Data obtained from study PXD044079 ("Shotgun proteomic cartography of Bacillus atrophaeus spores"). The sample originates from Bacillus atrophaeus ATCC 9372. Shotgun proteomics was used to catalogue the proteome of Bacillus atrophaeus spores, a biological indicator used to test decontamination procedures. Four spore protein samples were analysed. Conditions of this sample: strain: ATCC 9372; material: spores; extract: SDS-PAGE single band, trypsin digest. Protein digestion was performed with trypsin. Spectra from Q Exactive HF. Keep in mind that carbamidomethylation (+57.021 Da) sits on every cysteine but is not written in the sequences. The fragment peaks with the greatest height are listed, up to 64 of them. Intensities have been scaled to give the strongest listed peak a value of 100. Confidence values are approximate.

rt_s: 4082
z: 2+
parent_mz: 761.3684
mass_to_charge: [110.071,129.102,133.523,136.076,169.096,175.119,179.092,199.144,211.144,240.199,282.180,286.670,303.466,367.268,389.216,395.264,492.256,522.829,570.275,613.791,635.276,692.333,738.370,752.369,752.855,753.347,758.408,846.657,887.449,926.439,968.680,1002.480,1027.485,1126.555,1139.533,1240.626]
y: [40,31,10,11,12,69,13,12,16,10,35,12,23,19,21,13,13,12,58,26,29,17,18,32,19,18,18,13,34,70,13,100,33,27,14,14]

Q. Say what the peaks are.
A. y1 at 175.119, y3 at 389.216, y6 at 758.408, y7 at 887.449, y8 at 1002.480, y9 at 1139.533, y9^2+ at 570.275, y10^2+ at 613.791, b6 at 635.276, parent-18^2+ at 752.369, parent-17^2+ at 752.855, imm(H) at 110.071

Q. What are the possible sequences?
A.
1. (-17.03)-QALSHDEQQLVDR (near certain, 99%)

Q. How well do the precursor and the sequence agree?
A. The m/z calculates to 761.3682, so the error is +0.2 ppm.

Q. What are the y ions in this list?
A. y1, y3, y6, y7, y8, y9 and y10.

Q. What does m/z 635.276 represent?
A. You are looking at b6 at m/z 635.276, which corresponds to the first 6 residues (QALSHD), charge 1+.

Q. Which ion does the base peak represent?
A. The peak at m/z 1002.480 is assigned to y8, which represents the last 8 residues (DEQQLVDR), charge 1+.